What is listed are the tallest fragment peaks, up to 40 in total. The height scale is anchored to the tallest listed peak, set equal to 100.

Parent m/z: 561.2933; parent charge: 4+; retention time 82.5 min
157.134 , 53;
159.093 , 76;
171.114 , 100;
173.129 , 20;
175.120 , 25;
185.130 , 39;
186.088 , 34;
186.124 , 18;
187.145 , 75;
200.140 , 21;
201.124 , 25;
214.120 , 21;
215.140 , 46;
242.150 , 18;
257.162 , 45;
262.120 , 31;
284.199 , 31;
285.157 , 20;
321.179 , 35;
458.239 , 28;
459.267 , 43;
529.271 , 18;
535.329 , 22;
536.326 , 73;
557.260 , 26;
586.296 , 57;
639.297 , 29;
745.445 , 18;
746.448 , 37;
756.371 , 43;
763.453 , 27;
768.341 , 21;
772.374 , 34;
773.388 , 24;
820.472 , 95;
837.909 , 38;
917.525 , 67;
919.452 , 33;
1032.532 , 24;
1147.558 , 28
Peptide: AVIAGGVYGLGHDIFWGAHSSK (99%)
Elemental formula: C104H152N28O28 | Calculated monoisotopic mass: 2241.1331 Da | Precursor mass error: +4.9 ppm | Intensity explained: 42% | Observed mass: 2241.144 Da
Matched peaks:
157.134 , 53 (n/a);
159.093 , 76 (Imm-W);
171.114 , 100 (b2);
173.129 , 20 (n/a);
175.120 , 25 (n/a);
185.130 , 39 (n/a);
186.088 , 34 (int. AGG);
186.124 , 18 (n/a);
187.145 , 75 (n/a);
200.140 , 21 (n/a);
201.124 , 25 (n/a);
214.120 , 21 (int. GGV);
215.140 , 46 (n/a);
242.150 , 18 (int. IAG);
257.162 , 45 (n/a);
262.120 , 31 (n/a);
284.199 , 31 (b3);
285.157 , 20 (int. AGGV);
321.179 , 35 (y3);
458.239 , 28 (y4);
459.267 , 43 (n/a);
529.271 , 18 (y5);
535.329 , 22 (n/a);
536.326 , 73 (n/a);
557.260 , 26 (n/a);
586.296 , 57 (y6);
639.297 , 29 (n/a);
745.445 , 18 (n/a);
746.448 , 37 (n/a);
756.371 , 43 (y14^2);
763.453 , 27 (n/a);
768.341 , 21 (n/a);
772.374 , 34 (y7);
773.388 , 24 (n/a);
820.472 , 95 (n/a);
837.909 , 38 (y15^2);
917.525 , 67 (n/a);
919.452 , 33 (y8);
1032.532 , 24 (y9);
1147.558 , 28 (y10)

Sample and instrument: Species in the dataset: Candidatus Kuenenia stuttgartensis and Candidatus Brocadia sapporoensis. Sample details: material: enrichment culture biomass. Proteins were digested with trypsin. The mass spectrometer used was Q Exactive, with HCD as the fragmentation method.